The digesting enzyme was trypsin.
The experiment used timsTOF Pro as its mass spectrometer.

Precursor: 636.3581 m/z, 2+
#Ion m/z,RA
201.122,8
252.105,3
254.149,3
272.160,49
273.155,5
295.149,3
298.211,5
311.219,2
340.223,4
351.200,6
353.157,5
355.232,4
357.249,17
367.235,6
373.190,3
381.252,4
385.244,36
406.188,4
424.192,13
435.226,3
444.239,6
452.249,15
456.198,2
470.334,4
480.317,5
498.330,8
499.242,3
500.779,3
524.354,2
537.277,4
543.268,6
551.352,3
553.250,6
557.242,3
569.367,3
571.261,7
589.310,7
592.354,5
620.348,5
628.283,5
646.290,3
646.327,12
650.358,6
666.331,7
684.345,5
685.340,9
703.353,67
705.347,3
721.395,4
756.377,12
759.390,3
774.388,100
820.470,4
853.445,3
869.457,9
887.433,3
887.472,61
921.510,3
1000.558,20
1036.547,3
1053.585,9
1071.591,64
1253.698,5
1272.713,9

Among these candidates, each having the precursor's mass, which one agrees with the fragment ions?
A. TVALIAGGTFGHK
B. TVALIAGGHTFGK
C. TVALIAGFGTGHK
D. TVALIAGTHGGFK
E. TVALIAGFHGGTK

Best fit: B

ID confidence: confident
Fragment matches:
351.200: y3
452.249: y4
589.310: y5
646.327: y6
703.353: y7
774.388: y8
887.472: y9
444.239: y9^2
1000.558: y10
500.779: y10^2
1071.591: y11
201.122: b2
272.160: b3
385.244: b4
498.330: b5
569.367: b6
820.470: b9
921.510: b10
435.226: y4-NH3
685.340: y7-H2O
756.377: y8-H2O
869.457: y9-H2O
1053.585: y11-H2O
254.149: b3-H2O
367.235: b4-H2O
480.317: b5-H2O
551.352: b6-H2O
357.249: a4
470.334: a5
298.211: internal ALI
353.157: internal GGHT
355.232: internal LIAG